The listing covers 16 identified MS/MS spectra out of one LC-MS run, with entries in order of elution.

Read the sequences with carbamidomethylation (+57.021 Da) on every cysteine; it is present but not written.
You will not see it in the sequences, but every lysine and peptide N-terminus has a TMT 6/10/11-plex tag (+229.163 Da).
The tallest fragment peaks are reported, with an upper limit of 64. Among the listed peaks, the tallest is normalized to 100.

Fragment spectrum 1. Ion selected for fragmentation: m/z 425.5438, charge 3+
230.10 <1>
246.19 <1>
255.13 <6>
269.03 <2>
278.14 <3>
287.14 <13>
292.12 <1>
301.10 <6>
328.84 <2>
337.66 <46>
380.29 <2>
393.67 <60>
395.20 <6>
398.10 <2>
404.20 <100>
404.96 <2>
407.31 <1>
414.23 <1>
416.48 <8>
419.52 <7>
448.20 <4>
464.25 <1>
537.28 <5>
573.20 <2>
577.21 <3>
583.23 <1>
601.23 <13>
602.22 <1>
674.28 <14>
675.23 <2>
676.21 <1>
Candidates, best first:
1. M(+15.99)SHPECIR: confident, 98%
Modifications: oxidation on M1
Fragment annotation:
m/z 448.20: y3
m/z 577.21: y4
m/z 674.28: y5
m/z 337.66: y5++
m/z 601.23: b3
m/z 301.10: b3++
m/z 328.84: y5-H2O++
m/z 419.52: parent-H2O+++
m/z 602.22: b3 iso1
m/z 675.23: y5 iso1

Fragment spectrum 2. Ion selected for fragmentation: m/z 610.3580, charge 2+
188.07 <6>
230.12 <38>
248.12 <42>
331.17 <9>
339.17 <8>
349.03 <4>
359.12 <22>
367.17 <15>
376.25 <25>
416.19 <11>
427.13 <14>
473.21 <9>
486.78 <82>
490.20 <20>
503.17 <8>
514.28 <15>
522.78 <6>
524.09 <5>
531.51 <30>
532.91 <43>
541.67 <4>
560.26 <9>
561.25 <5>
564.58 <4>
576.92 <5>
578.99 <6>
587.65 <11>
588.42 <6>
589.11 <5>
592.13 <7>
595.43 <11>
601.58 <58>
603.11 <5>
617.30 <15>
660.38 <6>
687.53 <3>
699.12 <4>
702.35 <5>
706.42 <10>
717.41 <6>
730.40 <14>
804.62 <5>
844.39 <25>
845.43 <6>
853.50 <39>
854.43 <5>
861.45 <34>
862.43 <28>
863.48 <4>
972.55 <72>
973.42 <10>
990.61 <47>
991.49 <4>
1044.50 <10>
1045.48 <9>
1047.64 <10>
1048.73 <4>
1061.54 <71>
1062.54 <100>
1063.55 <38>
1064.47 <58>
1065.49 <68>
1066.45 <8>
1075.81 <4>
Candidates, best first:
1. EGSNINK: confident, 99%
Modifications: only the fixed ones
Fragment annotation:
m/z 376.25: y1
m/z 490.20: y2
m/z 717.41: y4
m/z 861.45: y6
m/z 416.19: b2
m/z 503.17: b3
m/z 617.30: b4
m/z 730.40: b5
m/z 844.39: b6
m/z 473.21: y2-NH3
m/z 331.17: a1
m/z 702.35: a5
m/z 601.58: parent-H2O++
m/z 845.43: b6 iso1

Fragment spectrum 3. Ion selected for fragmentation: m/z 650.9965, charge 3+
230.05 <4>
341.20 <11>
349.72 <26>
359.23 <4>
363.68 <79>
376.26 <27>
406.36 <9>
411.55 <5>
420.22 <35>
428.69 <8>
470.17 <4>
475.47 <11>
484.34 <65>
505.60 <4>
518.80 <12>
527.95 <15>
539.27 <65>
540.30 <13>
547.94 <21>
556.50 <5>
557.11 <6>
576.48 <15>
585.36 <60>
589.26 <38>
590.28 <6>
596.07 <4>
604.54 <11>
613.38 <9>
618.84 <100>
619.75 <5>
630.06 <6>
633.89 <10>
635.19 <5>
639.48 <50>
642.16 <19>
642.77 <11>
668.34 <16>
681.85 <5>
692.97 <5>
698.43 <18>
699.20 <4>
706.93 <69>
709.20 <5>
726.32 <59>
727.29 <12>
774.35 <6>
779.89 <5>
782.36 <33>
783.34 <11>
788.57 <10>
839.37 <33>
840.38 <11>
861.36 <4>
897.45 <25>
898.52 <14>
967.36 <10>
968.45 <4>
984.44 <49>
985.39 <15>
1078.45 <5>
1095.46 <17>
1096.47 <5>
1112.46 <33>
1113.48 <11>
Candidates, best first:
1. NMNHIQSDNEYK: confident, 99%
Modifications: only the fixed ones
Fragment annotation:
m/z 376.26: y1
m/z 539.27: y2
m/z 668.34: y3
m/z 782.36: y4
m/z 897.45: y5
m/z 984.44: y6
m/z 1112.46: y7
m/z 613.38: y8++
m/z 681.85: y9++
m/z 589.26: b3
m/z 726.32: b4
m/z 363.68: b4++
m/z 839.37: b5
m/z 420.22: b5++
m/z 967.36: b6
m/z 484.34: b6++
m/z 527.95: b7++
m/z 585.36: b8++
m/z 642.16: b9++
m/z 706.93: b10++
m/z 788.57: b11++
m/z 359.23: y1-NH3
m/z 1095.46: y7-NH3
m/z 547.94: y7-H2O++
m/z 709.20: b4-NH3
m/z 518.80: b7-H2O++
m/z 576.48: b8-H2O++
m/z 540.30: y2 iso1
m/z 590.28: b3 iso1
m/z 727.29: b4 iso1
m/z 783.34: y4 iso1
m/z 840.38: b5 iso1
m/z 898.52: y5 iso1
m/z 968.45: b6 iso1
m/z 985.39: y6 iso1
m/z 1096.47: y7-NH3 iso1
m/z 1113.48: y7 iso1

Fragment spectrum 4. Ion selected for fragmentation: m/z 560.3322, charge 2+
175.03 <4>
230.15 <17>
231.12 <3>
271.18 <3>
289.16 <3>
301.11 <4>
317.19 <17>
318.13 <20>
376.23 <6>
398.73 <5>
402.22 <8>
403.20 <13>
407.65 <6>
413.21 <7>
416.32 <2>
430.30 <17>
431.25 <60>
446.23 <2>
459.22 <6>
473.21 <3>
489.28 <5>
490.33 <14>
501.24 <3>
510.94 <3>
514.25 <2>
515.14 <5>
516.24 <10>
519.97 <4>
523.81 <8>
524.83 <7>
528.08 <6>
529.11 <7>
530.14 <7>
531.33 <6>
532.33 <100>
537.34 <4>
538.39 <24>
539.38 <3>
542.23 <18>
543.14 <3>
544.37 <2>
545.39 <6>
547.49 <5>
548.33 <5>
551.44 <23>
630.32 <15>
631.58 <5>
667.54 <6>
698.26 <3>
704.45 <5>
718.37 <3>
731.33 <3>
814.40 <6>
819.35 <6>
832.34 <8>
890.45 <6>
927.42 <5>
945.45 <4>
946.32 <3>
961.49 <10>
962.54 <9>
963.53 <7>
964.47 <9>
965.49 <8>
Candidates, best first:
1. ATVETTLR: fairly confident, 90%
Modifications: only the fixed ones
Fragment annotation:
m/z 175.03: y1
m/z 490.33: y4
m/z 718.37: y6
m/z 819.35: y7
m/z 301.11: b1
m/z 402.22: b2
m/z 501.24: b3
m/z 630.32: b4
m/z 731.33: b5
m/z 832.34: b6
m/z 945.45: b7
m/z 271.18: y2-NH3
m/z 814.40: b6-H2O
m/z 927.42: b7-H2O
m/z 551.44: parent-H2O++
m/z 946.32: b7 iso1

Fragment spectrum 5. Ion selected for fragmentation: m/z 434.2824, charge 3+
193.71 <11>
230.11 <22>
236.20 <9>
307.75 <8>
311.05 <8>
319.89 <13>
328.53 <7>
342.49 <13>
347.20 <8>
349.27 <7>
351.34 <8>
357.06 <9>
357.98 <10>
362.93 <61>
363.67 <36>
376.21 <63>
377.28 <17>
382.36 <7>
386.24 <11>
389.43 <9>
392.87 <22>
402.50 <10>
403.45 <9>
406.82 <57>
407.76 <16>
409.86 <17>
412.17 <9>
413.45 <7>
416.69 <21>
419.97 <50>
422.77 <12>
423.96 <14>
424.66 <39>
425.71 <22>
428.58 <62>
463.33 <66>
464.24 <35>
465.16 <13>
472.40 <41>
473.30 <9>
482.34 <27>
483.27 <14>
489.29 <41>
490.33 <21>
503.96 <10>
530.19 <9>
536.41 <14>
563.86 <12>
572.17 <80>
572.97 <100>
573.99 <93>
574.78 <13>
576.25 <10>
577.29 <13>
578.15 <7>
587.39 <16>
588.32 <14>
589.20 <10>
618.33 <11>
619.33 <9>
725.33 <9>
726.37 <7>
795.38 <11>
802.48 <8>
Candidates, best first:
1. RLPSELK: fairly confident, 95%
Modifications: only the fixed ones
Fragment annotation:
m/z 376.21: y1
m/z 489.29: y2
m/z 618.33: y3
m/z 802.48: y5
m/z 386.24: b1
m/z 193.71: b1++
m/z 342.49: b4++
m/z 406.82: b5++
m/z 463.33: b6++
m/z 482.34: b2-NH3
m/z 428.58: parent-H2O+++
m/z 377.28: y1 iso1

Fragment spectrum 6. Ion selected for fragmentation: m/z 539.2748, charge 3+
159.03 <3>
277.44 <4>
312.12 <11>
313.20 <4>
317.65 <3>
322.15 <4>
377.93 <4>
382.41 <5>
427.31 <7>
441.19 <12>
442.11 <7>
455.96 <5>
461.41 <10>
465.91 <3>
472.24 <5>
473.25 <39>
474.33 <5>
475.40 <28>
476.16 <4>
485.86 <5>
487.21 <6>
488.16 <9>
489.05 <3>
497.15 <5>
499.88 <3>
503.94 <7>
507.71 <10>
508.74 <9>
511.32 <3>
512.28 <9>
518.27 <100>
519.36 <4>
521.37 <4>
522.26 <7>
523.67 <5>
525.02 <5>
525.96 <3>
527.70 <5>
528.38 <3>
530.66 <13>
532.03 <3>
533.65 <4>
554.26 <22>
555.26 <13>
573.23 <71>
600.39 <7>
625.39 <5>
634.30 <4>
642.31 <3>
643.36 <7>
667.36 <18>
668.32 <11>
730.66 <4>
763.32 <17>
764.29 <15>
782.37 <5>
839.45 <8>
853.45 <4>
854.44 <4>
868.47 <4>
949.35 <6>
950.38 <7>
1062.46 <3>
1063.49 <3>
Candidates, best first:
1. EQM(+15.99)EWLIEHR: fairly confident, 90%
Modifications: oxidation on M3
Fragment annotation:
m/z 312.12: y2
m/z 441.19: y3
m/z 554.26: y4
m/z 667.36: y5
m/z 853.45: y6
m/z 427.31: y6++
m/z 487.21: b2
m/z 634.30: b3
m/z 763.32: b4
m/z 949.35: b5
m/z 475.40: b5++
m/z 1062.46: b6
m/z 159.03: imm W

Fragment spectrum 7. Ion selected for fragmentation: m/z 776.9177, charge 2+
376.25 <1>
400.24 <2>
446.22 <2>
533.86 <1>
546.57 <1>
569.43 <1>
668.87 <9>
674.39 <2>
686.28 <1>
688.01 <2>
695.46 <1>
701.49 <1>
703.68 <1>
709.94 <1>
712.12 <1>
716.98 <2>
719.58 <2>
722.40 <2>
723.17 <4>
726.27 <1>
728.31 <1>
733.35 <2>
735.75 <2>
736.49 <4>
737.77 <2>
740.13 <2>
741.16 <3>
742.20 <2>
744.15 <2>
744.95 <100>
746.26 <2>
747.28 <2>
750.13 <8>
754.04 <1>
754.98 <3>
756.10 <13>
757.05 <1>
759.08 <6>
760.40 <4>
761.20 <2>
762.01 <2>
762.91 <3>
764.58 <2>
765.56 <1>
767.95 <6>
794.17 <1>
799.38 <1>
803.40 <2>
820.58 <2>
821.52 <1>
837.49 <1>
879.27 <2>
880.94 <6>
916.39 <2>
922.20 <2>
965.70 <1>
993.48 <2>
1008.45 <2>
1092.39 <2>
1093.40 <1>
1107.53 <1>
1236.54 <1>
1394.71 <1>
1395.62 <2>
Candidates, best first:
1. SEVEELM(+15.99)NK: fairly confident, 90%
Modifications: oxidation on M7
Fragment annotation:
m/z 674.39: b4
m/z 803.40: b5
m/z 916.39: b6
m/z 767.95: parent-H2O++

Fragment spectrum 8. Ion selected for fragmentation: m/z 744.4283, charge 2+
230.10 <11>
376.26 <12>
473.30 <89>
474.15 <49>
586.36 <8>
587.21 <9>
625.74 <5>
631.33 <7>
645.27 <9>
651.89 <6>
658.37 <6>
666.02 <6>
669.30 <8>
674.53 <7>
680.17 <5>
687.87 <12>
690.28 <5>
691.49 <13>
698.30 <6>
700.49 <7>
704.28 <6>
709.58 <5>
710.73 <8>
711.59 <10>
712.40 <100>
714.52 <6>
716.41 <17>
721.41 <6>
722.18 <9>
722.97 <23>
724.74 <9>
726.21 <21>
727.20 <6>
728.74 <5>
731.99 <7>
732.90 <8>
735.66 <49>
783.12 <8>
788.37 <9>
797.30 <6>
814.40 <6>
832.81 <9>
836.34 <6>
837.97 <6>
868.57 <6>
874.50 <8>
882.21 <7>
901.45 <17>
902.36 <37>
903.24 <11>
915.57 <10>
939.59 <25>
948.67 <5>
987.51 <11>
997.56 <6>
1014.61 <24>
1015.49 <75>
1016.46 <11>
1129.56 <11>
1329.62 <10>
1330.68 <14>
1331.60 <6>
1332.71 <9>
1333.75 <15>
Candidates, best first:
1. EDISNNIPK: confident, 99%
Modifications: only the fixed ones
Fragment annotation:
m/z 376.26: y1
m/z 473.30: y2
m/z 586.36: y3
m/z 700.49: y4
m/z 814.40: y5
m/z 901.45: y6
m/z 1014.61: y7
m/z 1129.56: y8
m/z 587.21: b3
m/z 788.37: b5
m/z 902.36: b6
m/z 1015.49: b7
m/z 987.51: a7
m/z 735.66: parent-H2O++
m/z 903.24: b6 iso1
m/z 1016.46: b7 iso1

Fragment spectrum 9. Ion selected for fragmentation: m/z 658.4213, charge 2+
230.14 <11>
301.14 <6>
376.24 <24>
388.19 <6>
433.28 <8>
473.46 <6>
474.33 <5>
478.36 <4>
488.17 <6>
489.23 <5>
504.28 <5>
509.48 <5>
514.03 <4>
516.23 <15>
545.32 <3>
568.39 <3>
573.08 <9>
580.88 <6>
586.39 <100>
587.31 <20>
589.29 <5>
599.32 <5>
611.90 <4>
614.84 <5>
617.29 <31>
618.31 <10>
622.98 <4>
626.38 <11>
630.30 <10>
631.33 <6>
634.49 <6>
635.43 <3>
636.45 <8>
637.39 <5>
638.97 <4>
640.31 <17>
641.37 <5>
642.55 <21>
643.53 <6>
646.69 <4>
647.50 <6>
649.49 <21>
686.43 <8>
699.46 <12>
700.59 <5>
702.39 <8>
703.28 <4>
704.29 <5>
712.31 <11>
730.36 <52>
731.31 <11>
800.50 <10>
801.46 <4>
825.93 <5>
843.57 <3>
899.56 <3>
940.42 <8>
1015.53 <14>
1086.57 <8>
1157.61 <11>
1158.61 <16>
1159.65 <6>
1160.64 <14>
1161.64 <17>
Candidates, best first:
1. ASQTIPLK: confident, 99%
Modifications: only the fixed ones
Fragment annotation:
m/z 376.24: y1
m/z 586.39: y3
m/z 699.46: y4
m/z 800.50: y5
m/z 1015.53: y7
m/z 301.14: b1
m/z 388.19: b2
m/z 516.23: b3
m/z 617.29: b4
m/z 730.36: b5
m/z 940.42: b7
m/z 568.39: y3-H2O
m/z 599.32: b4-H2O
m/z 712.31: b5-H2O
m/z 488.17: a3
m/z 589.29: a4
m/z 702.39: a5
m/z 649.49: parent-H2O++
m/z 587.31: y3 iso1
m/z 618.31: b4 iso1
m/z 700.59: y4 iso1
m/z 731.31: b5 iso1
m/z 801.46: y5 iso1

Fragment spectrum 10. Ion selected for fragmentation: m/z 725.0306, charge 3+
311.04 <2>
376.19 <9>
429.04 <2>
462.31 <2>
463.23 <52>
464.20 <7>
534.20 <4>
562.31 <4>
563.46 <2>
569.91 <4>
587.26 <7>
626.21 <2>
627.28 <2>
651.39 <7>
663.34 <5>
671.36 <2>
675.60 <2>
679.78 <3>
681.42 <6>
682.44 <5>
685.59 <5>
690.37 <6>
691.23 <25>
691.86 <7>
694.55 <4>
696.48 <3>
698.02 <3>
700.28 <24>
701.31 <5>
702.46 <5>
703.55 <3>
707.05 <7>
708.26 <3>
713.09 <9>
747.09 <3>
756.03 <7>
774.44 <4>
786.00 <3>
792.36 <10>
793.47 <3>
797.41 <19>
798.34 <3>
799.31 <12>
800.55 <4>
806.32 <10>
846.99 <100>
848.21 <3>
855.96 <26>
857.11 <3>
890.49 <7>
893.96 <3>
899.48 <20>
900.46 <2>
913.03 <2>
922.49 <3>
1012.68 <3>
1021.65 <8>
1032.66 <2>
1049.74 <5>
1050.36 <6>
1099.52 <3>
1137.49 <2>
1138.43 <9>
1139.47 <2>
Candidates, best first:
1. M(+15.99)EIDDM(+15.99)ASNIETVSK: fairly confident, 90%
Modifications: oxidation on M1 and oxidation on M6
Fragment annotation:
m/z 376.19: y1
m/z 463.23: y2
m/z 562.31: y3
m/z 663.34: y4
m/z 792.36: y5
m/z 691.23: b10++
m/z 806.32: b12++
m/z 855.96: b13++
m/z 797.41: b12-H2O++
m/z 846.99: b13-H2O++
m/z 464.20: y2 iso1
m/z 793.47: y5 iso1

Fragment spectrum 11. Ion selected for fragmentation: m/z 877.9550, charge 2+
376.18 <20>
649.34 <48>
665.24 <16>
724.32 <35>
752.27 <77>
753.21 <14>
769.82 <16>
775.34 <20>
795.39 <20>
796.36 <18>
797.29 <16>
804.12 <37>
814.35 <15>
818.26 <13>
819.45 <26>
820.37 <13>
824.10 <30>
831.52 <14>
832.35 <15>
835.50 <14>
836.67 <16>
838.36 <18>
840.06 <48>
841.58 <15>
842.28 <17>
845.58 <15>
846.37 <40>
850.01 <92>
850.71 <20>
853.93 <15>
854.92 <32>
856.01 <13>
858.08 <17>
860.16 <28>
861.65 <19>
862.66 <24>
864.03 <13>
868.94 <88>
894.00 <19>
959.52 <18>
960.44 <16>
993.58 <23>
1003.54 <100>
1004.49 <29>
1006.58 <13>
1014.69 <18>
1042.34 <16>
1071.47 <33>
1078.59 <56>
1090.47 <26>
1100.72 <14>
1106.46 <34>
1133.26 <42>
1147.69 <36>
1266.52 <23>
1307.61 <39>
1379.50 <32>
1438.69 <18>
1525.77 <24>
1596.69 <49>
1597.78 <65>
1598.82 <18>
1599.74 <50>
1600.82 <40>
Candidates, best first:
1. SMCGSPSGICLK: confident, 99%
Modifications: only the fixed ones
Fragment annotation:
m/z 376.18: y1
m/z 649.34: y3
m/z 819.45: y5
m/z 1003.54: y7
m/z 1090.47: y8
m/z 1147.69: y9
m/z 1307.61: y10
m/z 1438.69: y11
m/z 665.24: b4
m/z 752.27: b5
m/z 1106.46: b9
m/z 1266.52: b10
m/z 1379.50: b11
m/z 724.32: a5
m/z 868.94: parent-H2O++
m/z 753.21: b5 iso1
m/z 820.37: y5 iso1
m/z 1004.49: y7 iso1

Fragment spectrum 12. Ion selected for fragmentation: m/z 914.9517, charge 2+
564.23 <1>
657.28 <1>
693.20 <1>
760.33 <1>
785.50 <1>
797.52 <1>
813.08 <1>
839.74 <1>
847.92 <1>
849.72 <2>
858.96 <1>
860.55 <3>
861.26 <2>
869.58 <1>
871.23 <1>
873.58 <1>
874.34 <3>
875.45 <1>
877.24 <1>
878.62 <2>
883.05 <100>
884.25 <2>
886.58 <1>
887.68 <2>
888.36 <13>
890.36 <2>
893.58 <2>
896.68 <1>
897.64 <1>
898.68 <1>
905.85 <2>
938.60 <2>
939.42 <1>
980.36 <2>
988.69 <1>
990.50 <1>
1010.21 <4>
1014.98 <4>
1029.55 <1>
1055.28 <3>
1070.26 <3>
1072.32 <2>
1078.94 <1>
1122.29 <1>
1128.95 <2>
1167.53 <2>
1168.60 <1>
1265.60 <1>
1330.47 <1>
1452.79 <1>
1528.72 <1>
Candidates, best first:
1. M(+15.99)GSNLTASEEEFLR: fairly confident, 90%
Modifications: oxidation on M1
Fragment annotation:
m/z 980.36: y8

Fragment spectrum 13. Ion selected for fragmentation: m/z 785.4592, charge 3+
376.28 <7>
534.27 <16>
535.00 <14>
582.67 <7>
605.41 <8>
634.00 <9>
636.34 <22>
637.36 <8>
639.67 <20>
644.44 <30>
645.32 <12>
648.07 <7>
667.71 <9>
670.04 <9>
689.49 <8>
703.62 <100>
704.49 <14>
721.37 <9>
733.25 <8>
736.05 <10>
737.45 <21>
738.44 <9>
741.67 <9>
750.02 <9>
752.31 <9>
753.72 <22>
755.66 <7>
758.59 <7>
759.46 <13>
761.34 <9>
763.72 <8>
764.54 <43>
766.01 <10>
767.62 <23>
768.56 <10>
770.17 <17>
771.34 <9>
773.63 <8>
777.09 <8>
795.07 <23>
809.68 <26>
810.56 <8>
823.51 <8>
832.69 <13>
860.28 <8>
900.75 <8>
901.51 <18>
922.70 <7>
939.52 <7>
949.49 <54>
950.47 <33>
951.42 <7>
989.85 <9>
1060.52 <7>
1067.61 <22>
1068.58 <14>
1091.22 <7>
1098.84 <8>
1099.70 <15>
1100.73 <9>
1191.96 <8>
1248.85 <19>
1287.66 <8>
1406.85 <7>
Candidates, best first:
1. RNNVILQPLQPDTPYK: confident, 99%
Modifications: only the fixed ones
Fragment annotation:
m/z 376.28: y1
m/z 636.34: y3
m/z 737.45: y4
m/z 949.49: y6
m/z 1287.66: y9
m/z 644.44: y9++
m/z 764.54: y11++
m/z 939.52: b6
m/z 1067.61: b7
m/z 534.27: b7++
m/z 639.67: b9++
m/z 703.62: b10++
m/z 752.31: b11++
m/z 809.68: b12++
m/z 860.28: b13++
m/z 989.85: b15++
m/z 1060.52: y7-NH3
m/z 637.36: y3 iso1
m/z 738.44: y4 iso1
m/z 950.47: y6 iso1
m/z 1068.58: b7 iso1

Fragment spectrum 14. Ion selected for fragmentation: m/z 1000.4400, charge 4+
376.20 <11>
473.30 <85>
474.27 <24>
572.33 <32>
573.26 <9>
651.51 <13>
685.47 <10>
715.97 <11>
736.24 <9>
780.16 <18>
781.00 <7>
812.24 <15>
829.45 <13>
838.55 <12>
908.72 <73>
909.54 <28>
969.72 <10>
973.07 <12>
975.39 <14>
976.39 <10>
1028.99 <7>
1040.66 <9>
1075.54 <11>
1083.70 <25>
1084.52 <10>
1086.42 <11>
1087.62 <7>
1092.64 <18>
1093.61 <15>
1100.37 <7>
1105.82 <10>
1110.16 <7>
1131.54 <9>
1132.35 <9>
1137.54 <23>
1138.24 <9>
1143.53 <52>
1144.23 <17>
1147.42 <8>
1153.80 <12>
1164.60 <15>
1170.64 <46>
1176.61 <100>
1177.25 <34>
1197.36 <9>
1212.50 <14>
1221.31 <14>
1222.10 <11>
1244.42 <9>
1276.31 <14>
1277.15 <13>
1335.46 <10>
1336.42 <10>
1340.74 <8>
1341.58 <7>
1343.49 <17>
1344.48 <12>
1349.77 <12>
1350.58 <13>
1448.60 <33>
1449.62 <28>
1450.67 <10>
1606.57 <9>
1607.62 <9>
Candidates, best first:
1. CSDGYYGDSTLGTSSDCQPCPCPGGSSCAIVPK: fairly confident, 90%
Modifications: only the fixed ones
Fragment annotation:
m/z 376.20: y1
m/z 473.30: y2
m/z 572.33: y3
m/z 685.47: y4
m/z 651.51: y11++
m/z 780.16: y13++
m/z 908.72: y15++
m/z 1110.16: y18++
m/z 1153.80: y19++
m/z 1197.36: y20++
m/z 1276.31: y22++
m/z 812.24: b5
m/z 975.39: b6
m/z 1147.42: b8
m/z 1335.46: b10
m/z 1448.60: b11
m/z 1606.57: b13
m/z 1092.64: b18++
m/z 1221.31: b20++
m/z 1349.77: b22++
m/z 1340.74: b22-H2O++
m/z 474.27: y2 iso1
m/z 573.26: y3 iso1
m/z 976.39: b6 iso1
m/z 1336.42: b10 iso1
m/z 1449.62: b11 iso1
m/z 1607.62: b13 iso1

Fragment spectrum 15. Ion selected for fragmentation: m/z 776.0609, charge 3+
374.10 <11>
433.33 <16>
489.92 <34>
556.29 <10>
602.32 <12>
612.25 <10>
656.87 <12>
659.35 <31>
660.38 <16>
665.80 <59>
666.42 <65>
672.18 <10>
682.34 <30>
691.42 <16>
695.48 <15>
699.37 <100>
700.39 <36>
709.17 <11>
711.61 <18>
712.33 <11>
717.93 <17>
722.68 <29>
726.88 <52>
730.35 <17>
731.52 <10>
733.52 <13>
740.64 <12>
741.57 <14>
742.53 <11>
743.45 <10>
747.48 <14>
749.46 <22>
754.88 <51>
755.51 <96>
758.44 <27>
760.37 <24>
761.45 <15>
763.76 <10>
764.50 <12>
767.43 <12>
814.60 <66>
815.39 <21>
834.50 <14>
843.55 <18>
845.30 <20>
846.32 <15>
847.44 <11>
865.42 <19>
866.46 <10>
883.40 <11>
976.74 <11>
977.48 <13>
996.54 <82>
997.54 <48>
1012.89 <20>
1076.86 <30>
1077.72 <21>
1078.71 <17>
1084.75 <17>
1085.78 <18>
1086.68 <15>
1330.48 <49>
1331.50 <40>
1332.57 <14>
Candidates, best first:
1. VGNAQPSLPDCLDAGDLAQR: fairly confident, 90%
Modifications: only the fixed ones
Fragment annotation:
m/z 374.10: y3
m/z 602.32: y5
m/z 659.35: y6
m/z 730.35: y7
m/z 845.30: y8
m/z 1330.48: y12
m/z 665.80: y12++
m/z 814.60: y15++
m/z 699.37: b5
m/z 883.40: b7
m/z 996.54: b8
m/z 741.57: b12++
m/z 834.50: b14++
m/z 977.48: b17++
m/z 1076.86: b19++
m/z 712.33: y7-H2O
m/z 682.34: b5-NH3
m/z 865.42: b7-H2O
m/z 660.38: y6 iso1
m/z 700.39: b5 iso1
m/z 997.54: b8 iso1
m/z 1331.50: y12 iso1

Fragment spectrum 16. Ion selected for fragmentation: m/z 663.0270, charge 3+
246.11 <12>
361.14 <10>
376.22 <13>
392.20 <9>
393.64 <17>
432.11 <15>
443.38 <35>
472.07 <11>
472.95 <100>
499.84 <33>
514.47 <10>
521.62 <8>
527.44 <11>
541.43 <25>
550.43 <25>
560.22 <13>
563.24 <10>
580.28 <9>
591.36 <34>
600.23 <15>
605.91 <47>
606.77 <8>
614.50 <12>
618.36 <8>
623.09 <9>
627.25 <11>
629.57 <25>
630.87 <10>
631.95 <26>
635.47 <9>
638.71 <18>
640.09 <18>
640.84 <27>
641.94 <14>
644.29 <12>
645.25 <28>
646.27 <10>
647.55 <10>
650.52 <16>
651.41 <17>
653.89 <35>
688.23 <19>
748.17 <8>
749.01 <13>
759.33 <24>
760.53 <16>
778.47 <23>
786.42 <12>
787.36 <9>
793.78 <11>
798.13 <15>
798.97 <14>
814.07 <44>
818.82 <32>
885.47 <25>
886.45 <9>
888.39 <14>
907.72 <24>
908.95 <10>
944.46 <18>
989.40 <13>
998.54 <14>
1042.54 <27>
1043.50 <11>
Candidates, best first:
1. DTVQLVITEAQQADAR: fairly confident, 90%
Modifications: only the fixed ones
Fragment annotation:
m/z 246.11: y2
m/z 361.14: y3
m/z 432.11: y4
m/z 560.22: y5
m/z 688.23: y6
m/z 759.33: y7
m/z 888.39: y8
m/z 989.40: y9
m/z 786.42: b5
m/z 885.47: b6
m/z 443.38: b6++
m/z 998.54: b7
m/z 499.84: b7++
m/z 550.43: b8++
m/z 650.52: b10++
m/z 778.47: b12++
m/z 814.07: b13++
m/z 605.91: b9-H2O++
m/z 886.45: b6 iso1

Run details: Organism of origin: Mus musculus. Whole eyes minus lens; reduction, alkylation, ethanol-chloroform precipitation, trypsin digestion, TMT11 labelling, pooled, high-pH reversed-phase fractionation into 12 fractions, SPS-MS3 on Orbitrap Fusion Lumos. For digestion, trypsin was used. Instrument: Orbitrap Fusion Lumos; fragmentation: CID. MS2 resolution: low (0.5 m/z tolerance).